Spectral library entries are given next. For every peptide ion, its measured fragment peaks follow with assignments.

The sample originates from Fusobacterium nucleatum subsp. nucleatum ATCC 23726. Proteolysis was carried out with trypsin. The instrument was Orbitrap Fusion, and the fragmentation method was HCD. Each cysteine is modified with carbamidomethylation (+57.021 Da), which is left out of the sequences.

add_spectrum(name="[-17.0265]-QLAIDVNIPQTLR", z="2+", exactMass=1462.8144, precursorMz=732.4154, mzs=[136.076, 157.134, 173.458, 175.119, 185.129, 185.165, 187.108, 191.118, 201.124, 213.087, 214.119, 215.103, 219.113, 221.129, 226.119, 229.119, 249.124, 268.166, 277.119, 288.204, 296.161, 300.156, 302.151, 305.162, 321.161, 322.188, 327.167, 329.146, 360.156, 366.182, 378.167, 381.251, 389.252, 409.246, 431.194, 440.252, 442.231, 451.231, 517.310, 524.273, 550.300, 575.317, 597.338, 614.364, 621.337, 623.341, 722.386, 727.449, 823.433, 824.460, 841.492, 850.469, 852.456, 869.454, 926.475, 940.560, 952.483, 970.502, 1038.562, 1055.587, 1081.534, 1099.544, 1246.613, 1317.652], intensities=[29, 102, 25, 128, 45, 35, 42, 227, 21, 24, 24, 33, 255, 32, 50, 70, 111, 60, 117, 25, 120, 208, 27, 26, 44, 68, 54, 66, 62, 47, 35, 218, 36, 189, 21, 27, 47, 54, 22, 231, 67, 31, 124, 999, 131, 32, 268, 153, 39, 47, 469, 34, 28, 231, 24, 235, 44, 347, 51, 412, 63, 203, 123, 39], ion=["", "internal LA-CO", "", "y1", "internal LA", "", "internal DV-CO", "", "internal ID-CO", "", "internal VN", "internal DV", "", "", "internal PQ", "internal ID", "", "a3", "", "y2", "b3", "internal AID", "", "", "", "", "internal PQT", "internal DVN", "", "", "", "a4", "y3", "b4", "", "internal IPQT", "internal IDVN", "", "y4", "b5", "", "", "y5-NH3", "y5", "", "b6", "", "y6", "", "y7-NH3", "y7", "b8", "", "", "", "y8", "", "", "y9-NH3", "y9", "", "", "", ""])
Probability correct: 0.99